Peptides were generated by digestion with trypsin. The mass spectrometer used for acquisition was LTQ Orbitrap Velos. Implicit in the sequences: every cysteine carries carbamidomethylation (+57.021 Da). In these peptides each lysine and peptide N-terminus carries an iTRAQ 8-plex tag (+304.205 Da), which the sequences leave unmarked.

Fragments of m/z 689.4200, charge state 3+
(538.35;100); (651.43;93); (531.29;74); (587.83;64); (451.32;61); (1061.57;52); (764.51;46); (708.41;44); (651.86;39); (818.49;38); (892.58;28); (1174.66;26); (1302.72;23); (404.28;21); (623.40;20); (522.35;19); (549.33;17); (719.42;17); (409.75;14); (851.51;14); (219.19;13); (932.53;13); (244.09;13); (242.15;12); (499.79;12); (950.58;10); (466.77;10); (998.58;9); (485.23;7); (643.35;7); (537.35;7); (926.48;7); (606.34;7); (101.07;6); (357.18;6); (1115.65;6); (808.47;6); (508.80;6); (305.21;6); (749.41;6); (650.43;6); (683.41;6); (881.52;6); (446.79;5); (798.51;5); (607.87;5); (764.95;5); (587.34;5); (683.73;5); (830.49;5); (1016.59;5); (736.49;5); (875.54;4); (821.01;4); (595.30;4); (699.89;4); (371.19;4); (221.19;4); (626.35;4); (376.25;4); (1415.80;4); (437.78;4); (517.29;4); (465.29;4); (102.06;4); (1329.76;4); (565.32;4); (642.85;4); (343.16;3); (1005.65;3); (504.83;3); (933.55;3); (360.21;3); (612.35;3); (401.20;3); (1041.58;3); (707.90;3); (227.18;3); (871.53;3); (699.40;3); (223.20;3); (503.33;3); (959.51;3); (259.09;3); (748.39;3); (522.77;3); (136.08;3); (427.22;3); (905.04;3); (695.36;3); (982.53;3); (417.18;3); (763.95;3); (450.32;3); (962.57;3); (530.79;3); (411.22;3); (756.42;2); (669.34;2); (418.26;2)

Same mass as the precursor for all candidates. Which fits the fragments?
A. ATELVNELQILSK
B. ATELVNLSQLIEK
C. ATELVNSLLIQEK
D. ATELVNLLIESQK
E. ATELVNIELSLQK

Best fit: A

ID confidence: 0.99
What each peak is: 451.32 (y1); 538.35 (y2); 651.43 (y3); 764.51 (y4); 892.58 (y5); 446.79 (y5++); 1005.65 (y6); 503.33 (y6++); 376.25 (b1); 606.34 (b3); 719.42 (b4); 818.49 (b5); 932.53 (b6); 1061.57 (b7); 1174.66 (b8); 1302.72 (b9); 1415.80 (b10); 875.54 (y5-NH3); 437.78 (y5-H2O++); 683.41 (parent-H2O+++); 683.73 (parent-NH3+++); 227.18 (internal-IL); 242.15 (internal-LQ); 244.09 (internal-NE); 343.16 (internal-VNE); 357.18 (internal-NEL); 371.19 (internal-ELQ); 485.23 (internal-NELQ); 101.07 (immonium Q); 102.06 (immonium E)